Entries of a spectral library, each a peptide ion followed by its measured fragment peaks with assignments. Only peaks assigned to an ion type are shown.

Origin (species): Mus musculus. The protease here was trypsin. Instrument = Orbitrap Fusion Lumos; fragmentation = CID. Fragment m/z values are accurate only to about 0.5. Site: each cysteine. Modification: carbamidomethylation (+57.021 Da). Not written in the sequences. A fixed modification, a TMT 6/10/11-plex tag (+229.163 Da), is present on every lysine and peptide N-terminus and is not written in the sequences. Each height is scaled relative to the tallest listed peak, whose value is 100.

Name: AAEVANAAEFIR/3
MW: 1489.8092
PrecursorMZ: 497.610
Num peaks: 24
288.2 4 y2
336.3 21 b5^2+
393.3 32 b6^2+
410.9 21 y7^2+
428.8 100 b7^2+
435.3 22 y3
446.4 5 y8^2+
455.7 14 b8-18^2+ or b8-17^2+
464.3 35 b8^2+
473.2 7 a3
491.8 21 parent-18^3+
528.8 16 b9^2+
564.3 42 y4
565.4 6 y4 M+1
600.3 26 b4
601.3 5 b4 M+1
602.2 14 b10^2+
635.3 58 y5
636.3 12 y5 M+1
658.8 16 b11^2+
671.4 20 b5
706.3 11 y6
785.3 8 b6
820.3 12 y7
P(correct): 99%

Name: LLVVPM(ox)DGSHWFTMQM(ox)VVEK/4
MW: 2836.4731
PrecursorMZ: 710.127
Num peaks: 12
376.3 30 y1
505.3 100 y2
506.2 23 y2 M+1
604.3 57 y3
654.4 30 b4
655.4 12 b4 M+1
741.2 14 b11^2+
814.7 53 b12^2+
850.4 12 y5
865.1 25 b13^2+
994.7 54 b15^2+
1068.5 38 b16^2+
P(correct): 90%
Not ruled out: LLVVPM(ox)DGSHWFTM(ox)QMVVEK (confidence 5%)